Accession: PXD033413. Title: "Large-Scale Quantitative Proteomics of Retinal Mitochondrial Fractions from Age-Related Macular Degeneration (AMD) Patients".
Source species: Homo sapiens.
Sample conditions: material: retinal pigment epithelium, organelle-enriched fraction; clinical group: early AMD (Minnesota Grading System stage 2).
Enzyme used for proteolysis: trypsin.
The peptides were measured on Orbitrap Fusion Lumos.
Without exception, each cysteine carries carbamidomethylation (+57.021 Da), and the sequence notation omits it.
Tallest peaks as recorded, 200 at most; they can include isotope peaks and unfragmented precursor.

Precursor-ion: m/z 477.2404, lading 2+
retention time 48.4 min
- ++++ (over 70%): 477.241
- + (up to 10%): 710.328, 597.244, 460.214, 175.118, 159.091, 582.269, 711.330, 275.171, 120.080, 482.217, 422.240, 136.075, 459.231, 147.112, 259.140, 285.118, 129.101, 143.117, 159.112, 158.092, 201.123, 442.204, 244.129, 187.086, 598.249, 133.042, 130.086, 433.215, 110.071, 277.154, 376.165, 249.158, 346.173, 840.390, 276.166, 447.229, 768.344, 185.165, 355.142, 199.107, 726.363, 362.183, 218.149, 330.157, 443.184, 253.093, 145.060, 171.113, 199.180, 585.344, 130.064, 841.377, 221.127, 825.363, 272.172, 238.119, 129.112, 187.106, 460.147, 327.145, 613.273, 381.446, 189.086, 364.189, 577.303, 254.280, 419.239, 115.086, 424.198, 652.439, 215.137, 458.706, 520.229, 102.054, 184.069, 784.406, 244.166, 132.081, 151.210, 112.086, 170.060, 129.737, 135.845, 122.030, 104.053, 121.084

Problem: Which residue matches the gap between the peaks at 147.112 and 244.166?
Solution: Observed 97.054, residue mass 97.053, matched to proline (P).

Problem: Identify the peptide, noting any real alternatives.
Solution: LYM(ox)ASQPK
Assignment confidence: 0.98

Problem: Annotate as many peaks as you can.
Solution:
y1	147.112
y2	244.166
y7	840.390
b2	277.154
b3	424.198
b5	582.269
b6	710.328
y1-H2O	129.101
y1-NH3	130.086
y4-H2O^2	221.127
y6-H2O^2	330.157
b2-H2O	259.140
a2	249.158
parent^2	477.241
Imm-M	104.053
Imm-Y	136.075
b6 13C	711.330

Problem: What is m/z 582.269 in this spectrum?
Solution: The ion b5 gives the peak at m/z 582.269; it corresponds to the first 5 residues (LYMAS), charge 1+.

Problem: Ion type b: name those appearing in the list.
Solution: b2, b3, b5 and b6.

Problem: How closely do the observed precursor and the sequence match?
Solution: The expected m/z is 477.2417, making the error -2.7 ppm.

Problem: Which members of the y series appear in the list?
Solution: y1, y2 and y7.